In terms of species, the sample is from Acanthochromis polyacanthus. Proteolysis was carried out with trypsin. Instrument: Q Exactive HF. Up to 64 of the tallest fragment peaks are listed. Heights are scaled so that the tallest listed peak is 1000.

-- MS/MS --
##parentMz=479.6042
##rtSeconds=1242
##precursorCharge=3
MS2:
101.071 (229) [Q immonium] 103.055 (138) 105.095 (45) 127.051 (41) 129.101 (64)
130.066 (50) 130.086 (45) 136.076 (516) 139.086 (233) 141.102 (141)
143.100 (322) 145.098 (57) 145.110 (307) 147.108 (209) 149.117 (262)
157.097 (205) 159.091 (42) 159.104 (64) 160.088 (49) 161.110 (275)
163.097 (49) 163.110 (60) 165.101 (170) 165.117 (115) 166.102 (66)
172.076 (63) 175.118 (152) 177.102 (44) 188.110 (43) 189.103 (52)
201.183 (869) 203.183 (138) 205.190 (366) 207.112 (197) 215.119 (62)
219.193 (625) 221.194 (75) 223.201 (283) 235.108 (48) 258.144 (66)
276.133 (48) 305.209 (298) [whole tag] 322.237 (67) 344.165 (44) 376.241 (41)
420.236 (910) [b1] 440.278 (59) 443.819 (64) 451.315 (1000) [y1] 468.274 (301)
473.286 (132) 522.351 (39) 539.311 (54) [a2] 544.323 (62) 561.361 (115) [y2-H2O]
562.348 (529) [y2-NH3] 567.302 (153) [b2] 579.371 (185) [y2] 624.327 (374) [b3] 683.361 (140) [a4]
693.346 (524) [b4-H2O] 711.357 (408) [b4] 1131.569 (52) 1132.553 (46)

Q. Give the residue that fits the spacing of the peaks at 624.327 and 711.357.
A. A gap of 87.030 fits serine (S), residue mass 87.032.

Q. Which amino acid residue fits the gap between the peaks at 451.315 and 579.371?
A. For a gap of 128.056, the match is glutamine (Q), with residue mass 128.059.

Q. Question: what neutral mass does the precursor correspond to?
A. 1435.791 Da, calculated as (m/z − 1.00728) × 3.

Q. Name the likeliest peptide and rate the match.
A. (itraq8)-DFGSFQK(itraq8)
Reliability: 0.99

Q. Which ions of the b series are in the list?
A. b1, b2, b3 and b4.